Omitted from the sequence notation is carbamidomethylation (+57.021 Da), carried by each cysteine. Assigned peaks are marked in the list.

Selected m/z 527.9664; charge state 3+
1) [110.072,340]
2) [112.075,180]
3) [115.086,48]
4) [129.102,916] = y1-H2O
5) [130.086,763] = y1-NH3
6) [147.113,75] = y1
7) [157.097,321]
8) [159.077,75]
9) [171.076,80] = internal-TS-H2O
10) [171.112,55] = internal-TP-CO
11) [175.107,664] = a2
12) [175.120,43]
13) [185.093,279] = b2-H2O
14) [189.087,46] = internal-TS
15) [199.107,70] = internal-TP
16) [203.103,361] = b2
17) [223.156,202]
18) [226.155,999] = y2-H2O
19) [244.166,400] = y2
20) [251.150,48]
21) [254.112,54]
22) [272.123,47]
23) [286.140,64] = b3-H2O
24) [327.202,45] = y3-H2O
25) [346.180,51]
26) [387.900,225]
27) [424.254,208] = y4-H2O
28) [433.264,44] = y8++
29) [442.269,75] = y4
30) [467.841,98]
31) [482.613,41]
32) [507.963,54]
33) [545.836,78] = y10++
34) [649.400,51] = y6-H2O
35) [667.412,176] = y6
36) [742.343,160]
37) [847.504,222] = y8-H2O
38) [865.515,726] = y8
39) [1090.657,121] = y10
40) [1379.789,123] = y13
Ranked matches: {"TTTSTPKPTPKPTPK": "99%"}
PTMs: none; Calculated monoisotopic mass: 1580.8774 Da; Backbone bonds with an ion: 7 of 14; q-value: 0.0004; Measured neutral mass: 1580.877 Da

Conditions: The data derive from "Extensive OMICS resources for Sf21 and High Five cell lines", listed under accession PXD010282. The study's record names Spodoptera frugiperda and Trichoplusia ni. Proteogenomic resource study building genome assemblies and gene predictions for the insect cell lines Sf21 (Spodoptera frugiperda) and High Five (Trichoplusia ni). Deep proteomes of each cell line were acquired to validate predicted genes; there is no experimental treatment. The sample: strain: Sf21; material: cells; extract: tryptic peptides, high pH reversed-phase prefractionated; method: MaxQuant Andromeda peak list, HCD FTMS. Peptides were generated by digestion with trypsin. Where isotope peaks gave a fragment's charge, it was converted to its singly charged m/z.